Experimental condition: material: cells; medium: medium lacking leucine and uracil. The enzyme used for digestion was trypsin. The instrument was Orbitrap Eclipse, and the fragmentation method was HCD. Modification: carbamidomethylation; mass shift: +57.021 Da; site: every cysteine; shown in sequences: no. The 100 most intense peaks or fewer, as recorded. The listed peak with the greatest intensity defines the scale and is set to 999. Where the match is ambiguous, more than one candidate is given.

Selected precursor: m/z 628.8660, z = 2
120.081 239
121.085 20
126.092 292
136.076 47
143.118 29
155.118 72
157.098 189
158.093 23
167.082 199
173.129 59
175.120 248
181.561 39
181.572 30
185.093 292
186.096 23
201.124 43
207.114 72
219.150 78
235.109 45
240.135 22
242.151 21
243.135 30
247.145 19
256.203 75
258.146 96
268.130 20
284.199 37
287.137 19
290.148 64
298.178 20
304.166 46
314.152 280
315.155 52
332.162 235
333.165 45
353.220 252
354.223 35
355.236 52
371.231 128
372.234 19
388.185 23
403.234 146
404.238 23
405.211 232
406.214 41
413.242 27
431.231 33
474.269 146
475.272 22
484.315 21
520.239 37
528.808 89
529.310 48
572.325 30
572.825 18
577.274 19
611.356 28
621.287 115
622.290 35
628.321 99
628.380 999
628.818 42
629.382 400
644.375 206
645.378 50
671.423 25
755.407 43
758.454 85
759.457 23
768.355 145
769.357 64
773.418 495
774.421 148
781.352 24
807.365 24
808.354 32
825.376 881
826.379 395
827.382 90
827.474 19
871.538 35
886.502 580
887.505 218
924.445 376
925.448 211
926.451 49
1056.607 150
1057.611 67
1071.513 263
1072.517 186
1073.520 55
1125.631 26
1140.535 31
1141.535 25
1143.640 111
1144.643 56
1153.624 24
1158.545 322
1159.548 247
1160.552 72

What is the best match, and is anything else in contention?
LSK(ac)LEK(ac)ALDR
Assignment confidence: high
Runners-up: n/a

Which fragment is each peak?
- y7, 886.502
- y6, 773.418
- imm K(ac)-NH3, 126.092
- b3-H2O, 353.220
- y1, 175.120
- y7 isotope, 887.505
- y5, 644.375
- y8, 1056.607
- y6 isotope, 774.421
- y4, 474.269
- y3, 403.234
- b3, 371.231
- y9, 1143.640
- y8++, 528.808
- y8 isotope, 1057.611
- y2, 290.148
- a2, 173.129
- y9 isotope, 1144.643
- K(ac)AL internal, 355.236
- y5 isotope, 645.378
- y8++ isotope, 529.310
- b2, 201.124
- y6-H2O, 755.407
- b3-H2O isotope, 354.223
- y9++, 572.325
- imm K(ac), 143.118
- K(ac)LE internal, 413.242
- y9-H2O, 1125.631
- y1-NH3, 158.093
- y3 isotope, 404.238
- y4 isotope, 475.272
- b4, 484.315
- b5-H2O++, 298.178
- b3 isotope, 372.234
- y9++ isotope, 572.825